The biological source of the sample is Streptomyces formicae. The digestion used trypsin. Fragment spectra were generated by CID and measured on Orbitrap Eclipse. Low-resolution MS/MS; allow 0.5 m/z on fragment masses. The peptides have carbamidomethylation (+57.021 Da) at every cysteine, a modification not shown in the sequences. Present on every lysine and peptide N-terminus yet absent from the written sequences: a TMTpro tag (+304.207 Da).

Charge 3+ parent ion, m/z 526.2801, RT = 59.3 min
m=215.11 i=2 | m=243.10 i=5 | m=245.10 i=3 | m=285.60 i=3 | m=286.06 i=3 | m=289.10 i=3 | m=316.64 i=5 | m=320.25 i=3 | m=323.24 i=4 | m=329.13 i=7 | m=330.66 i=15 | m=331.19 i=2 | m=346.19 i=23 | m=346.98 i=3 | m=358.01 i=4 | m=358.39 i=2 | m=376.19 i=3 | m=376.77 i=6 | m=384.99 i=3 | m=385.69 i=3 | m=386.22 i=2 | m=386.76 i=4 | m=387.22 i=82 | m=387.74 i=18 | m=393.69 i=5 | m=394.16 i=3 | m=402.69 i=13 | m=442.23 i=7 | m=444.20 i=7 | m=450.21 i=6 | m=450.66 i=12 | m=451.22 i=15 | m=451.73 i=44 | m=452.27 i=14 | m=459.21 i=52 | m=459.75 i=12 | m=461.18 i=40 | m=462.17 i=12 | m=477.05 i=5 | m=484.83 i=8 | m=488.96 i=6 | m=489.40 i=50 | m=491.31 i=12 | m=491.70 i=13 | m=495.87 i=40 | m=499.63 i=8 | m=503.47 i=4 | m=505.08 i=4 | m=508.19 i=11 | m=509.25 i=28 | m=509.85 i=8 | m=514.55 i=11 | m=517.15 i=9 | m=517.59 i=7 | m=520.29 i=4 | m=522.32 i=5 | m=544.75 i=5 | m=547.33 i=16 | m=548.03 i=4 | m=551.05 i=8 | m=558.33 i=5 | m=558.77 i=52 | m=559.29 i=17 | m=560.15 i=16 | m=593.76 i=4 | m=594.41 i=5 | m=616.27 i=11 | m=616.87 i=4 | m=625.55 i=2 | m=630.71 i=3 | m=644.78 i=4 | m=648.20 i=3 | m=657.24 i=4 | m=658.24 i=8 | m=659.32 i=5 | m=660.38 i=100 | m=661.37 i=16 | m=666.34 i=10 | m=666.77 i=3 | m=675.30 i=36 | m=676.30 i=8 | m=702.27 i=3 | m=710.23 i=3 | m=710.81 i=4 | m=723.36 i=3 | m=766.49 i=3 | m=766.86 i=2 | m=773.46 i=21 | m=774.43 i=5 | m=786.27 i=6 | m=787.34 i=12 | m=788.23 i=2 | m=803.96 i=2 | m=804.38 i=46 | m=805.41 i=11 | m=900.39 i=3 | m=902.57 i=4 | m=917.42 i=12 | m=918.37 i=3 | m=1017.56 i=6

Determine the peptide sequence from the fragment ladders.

Since the precursor at m/z 526.2801 has charge 3+, its neutral mass is 1575.818 Da.

With water plus a proton (19.018) as the starting point, the y ladder from the C-terminus reads:
y2 289.10: +270.08 = a gap, perhaps N + R
y3 346.19: +57.09 = G
y4 461.18: +114.99 = D
y6 675.30: +214.12 = a gap, perhaps D + V, or L/I + T
y7 804.38: +129.08 = E
y8 917.42: +113.04 = L/I
The gap from the last y ion to the whole peptide (MH+) is 659.41, which corresponds to an unresolved gap

In the b series, reading runs from the N-terminus and begins at a proton (1.007):
b1 376.19: +375.18 = A with the terminal +304.21
b? 547.33: +171.14 = a gap, perhaps G + N
b? 660.38: +113.05 = L/I
b? 773.46: +113.08 = L/I
b? 902.57: +129.11 = E
b? 1017.56: +114.99 = D

Across the two ladders, b 1017.56 to the complement of y 461.18: 99.09 = V

These steps get as far as A[gap 171.14]LLEDVDG[gap 270.08], leaving the gaps open. L stands for leucine or isoleucine, which have the same mass.

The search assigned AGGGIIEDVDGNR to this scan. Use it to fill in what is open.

171.14 Da is GGG, whose residues add up to 171.064.
270.08 Da is NR, whose residues add up to 270.144.
The peptide's calculated mass is 1575.818 Da.

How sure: 0.99
Annotation: y2 (289.10); b5++ (330.66); y3 (346.19); b1 (376.19); b6++ (387.22); y7++ (402.69); y4-NH3 (444.20); y8-NH3++ or y8-H2O++ (450.66); b7++ (451.73); y8++ (459.21); y4 (461.18); y4 M+1 (462.17); b8++ (509.25); b4 (547.33); b9++ (558.77); b10++ (616.27); b5 (660.38); b5 M+1 (661.37); y6 (675.30); y6 M+1 (676.30); b6 (773.46); b6 M+1 (774.43); y7-NH3 (787.34); y7-NH3 M+1 (788.23); y7 (804.38); y7 M+1 (805.41); b7 (902.57); y8 (917.42); y8 M+1 (918.37); b8 (1017.56)